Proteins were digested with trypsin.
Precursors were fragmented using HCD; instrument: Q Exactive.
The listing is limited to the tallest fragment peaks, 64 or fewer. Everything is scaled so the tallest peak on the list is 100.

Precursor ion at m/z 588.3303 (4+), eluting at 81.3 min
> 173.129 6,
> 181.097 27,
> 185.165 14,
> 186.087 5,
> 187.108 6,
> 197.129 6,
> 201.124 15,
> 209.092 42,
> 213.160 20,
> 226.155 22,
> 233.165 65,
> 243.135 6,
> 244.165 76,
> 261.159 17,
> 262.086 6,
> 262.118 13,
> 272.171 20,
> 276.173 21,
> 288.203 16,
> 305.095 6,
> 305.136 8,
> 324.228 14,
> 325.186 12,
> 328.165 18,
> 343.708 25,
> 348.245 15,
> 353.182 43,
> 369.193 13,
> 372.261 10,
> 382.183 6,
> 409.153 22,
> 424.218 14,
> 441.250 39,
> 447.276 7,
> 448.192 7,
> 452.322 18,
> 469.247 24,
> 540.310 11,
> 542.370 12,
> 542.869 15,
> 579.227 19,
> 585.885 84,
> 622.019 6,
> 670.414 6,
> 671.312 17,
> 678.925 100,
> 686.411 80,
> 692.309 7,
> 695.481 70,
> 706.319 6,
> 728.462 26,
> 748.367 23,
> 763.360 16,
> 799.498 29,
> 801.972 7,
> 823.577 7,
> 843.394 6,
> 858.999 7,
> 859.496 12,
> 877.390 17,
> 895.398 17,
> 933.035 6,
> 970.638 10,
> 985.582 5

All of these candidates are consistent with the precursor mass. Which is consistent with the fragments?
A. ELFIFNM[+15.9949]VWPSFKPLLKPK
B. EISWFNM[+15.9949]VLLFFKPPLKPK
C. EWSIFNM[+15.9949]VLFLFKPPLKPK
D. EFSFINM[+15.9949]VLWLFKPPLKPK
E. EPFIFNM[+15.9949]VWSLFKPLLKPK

Answer: E
How many b and y ions match? 7 for A, 3 for B, 2 for C, 2 for D and 15 for E.

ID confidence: 99%
Peak annotations: 173.13 internal-SL-CO, 201.12 internal-SL, 209.09 b2-H2O, 226.16 y2-H2O, 233.17 internal-FI-CO, 244.17 y2, 261.16 internal-FI, 262.09 internal-NM[+15.9949], 262.12 internal-FN, 276.17 internal-FK, 324.23 internal-PLL, 348.25 y6++, 372.26 y3, 409.15 internal-FNM[+15.9949], 452.32 internal-KPLL, 469.25 b4-H2O, 542.37 y9++, 542.87 y9++ M+1, 585.89 y10++, 622.02 y15+++, 670.41 y11-NH3++, 678.93 y11++, 695.48 y6, 728.46 y12++, 748.37 b6, 801.97 y13++, 823.58 y7, 859.00 y14++, 859.50 y14++ M+1, 877.39 b7-H2O, 895.40 b7, 970.64 y8